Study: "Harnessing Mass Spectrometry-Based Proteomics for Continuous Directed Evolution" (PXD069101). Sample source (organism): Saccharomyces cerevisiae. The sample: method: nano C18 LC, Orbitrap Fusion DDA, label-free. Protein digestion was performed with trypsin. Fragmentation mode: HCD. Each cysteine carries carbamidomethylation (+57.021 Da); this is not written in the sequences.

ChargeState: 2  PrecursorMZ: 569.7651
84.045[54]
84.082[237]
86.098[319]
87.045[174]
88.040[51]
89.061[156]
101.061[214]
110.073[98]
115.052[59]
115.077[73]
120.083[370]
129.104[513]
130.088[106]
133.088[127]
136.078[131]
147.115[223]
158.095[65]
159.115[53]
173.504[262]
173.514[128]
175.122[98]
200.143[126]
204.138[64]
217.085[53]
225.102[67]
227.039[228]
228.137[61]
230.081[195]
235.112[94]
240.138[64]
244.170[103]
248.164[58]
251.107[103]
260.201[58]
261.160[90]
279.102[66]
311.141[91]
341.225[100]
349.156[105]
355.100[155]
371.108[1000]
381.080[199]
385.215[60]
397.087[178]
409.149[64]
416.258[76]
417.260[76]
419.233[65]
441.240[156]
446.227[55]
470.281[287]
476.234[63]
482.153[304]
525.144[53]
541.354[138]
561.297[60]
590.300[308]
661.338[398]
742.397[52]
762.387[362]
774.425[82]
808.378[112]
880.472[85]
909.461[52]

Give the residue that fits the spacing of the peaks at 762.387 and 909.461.
With a residue mass of 147.068, phenylalanine (F) matches the gap of 147.074.

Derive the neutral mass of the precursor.
1137.516 Da, i.e. (m/z − 1.00728) × 2.

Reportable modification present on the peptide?
None.

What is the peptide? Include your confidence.
GGDFTAGNGTGGK
Confidence in the match: almost certain, 99%

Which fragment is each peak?
Imm-K-17	84.082
Imm-D	88.040
b_2	115.052
Imm-F	120.083
y_1-18	129.104
y_1-17	130.088
y_1	147.115
y_2	204.138
b_3	230.081
y_3	261.160
y_5	419.233
y_10-18(2+)	446.227
y_7	590.300
y_8	661.338
y_9	762.387
y_10	909.461

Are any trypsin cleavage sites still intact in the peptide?
The peptide contains none.

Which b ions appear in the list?
b2 and b3.